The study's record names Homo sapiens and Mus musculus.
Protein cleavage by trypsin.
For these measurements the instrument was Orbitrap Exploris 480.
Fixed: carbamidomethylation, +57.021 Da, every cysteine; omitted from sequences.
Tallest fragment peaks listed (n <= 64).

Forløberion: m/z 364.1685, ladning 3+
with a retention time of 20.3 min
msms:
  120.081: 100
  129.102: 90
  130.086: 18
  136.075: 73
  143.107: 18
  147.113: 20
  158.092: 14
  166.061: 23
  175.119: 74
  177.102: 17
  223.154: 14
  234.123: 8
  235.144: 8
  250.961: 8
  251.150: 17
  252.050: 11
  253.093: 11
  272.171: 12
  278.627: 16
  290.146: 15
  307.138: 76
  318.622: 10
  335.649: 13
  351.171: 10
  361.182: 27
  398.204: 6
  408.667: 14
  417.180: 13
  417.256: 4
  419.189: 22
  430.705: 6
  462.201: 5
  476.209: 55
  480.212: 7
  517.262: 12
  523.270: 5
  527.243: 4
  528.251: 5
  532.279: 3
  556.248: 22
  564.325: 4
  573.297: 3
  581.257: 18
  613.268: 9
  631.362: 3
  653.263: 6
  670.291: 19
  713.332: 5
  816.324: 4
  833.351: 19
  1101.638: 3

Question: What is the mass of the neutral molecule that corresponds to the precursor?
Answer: 1089.484 Da; that is (m/z − 1.00728) times 3.

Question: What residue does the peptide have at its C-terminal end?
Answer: That is arginine (R).

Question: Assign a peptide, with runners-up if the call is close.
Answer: TGVYNHEDR
P(correct): 99%
Other contenders: -

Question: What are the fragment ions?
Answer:
- 136.075: Imm-Y
- 158.092: y(1)-NH3
- 175.119: y(1)
- 278.627: y(4)²⁺
- 290.146: y(2)
- 335.649: y(5)²⁺
- 408.667: y(6)-NH3²⁺
- 417.180: y(6)²⁺
- 419.189: y(3)
- 556.248: y(4)
- 653.263: y(5)-NH3
- 670.291: y(5)
- 816.324: y(6)-NH3
- 833.351: y(6)

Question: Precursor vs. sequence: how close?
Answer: The expected m/z is 364.1686, making the error -0.2 ppm.

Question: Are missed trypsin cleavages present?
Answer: Count: 0.